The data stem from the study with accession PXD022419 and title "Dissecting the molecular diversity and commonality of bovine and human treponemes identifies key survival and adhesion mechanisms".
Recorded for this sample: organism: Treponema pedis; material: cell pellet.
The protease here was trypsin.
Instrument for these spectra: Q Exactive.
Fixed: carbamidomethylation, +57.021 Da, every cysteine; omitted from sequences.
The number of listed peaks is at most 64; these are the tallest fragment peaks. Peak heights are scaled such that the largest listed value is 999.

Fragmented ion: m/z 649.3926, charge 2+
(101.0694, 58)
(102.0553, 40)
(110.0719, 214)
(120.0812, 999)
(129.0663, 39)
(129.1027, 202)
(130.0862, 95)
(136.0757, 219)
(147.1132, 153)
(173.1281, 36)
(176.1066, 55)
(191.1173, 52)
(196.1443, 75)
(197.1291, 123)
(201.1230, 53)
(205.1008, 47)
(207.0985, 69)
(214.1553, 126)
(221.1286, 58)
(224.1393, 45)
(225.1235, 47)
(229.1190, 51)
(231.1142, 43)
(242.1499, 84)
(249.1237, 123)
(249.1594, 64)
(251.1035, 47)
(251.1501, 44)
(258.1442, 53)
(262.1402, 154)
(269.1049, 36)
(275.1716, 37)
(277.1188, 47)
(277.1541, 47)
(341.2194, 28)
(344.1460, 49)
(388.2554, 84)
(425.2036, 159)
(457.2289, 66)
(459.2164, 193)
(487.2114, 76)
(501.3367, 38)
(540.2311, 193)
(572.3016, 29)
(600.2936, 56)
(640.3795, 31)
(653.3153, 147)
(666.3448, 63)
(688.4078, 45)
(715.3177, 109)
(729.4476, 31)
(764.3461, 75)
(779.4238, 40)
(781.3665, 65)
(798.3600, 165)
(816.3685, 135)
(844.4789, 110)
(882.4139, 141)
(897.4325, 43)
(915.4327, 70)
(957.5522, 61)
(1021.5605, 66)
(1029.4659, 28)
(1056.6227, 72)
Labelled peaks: [(147.1132, "y1"), (275.1716, "y2"), (388.2554, "y3"), (501.3367, "y4"), (729.4476, "y6"), (844.4789, "y7"), (957.5522, "y8"), (1056.6227, "y9"), (242.1499, "b2"), (341.2194, "b3"), (129.1027, "y1-H2O"), (130.0862, "y1-NH3"), (258.1442, "y2-NH3"), (224.1393, "b2-H2O"), (225.1235, "b2-NH3"), (666.3448, "b6-H2O"), (779.4238, "b7-H2O"), (101.0694, "a1"), (214.1553, "a2"), (640.3795, "parent-H2O(2+)"), (344.1460, "IDD internal"), (457.2289, "IDDL internal")]
Best candidate: QLVIDDLLLQK (99%)
Modified residues: none
Molecular formula: C59H104N14O18
Share of listed intensity explained: 26%
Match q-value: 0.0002
Neutral mass: 1296.771 Da
Likely interfering peptide: AFMHLDTVFTQIDYDK [z=3] - y2 262.1402, y3 425.2036, b4 487.2114, y4 540.2311, b5 600.2936, y5 653.3153, b7 816.3685, y7 882.4139, b8 915.4327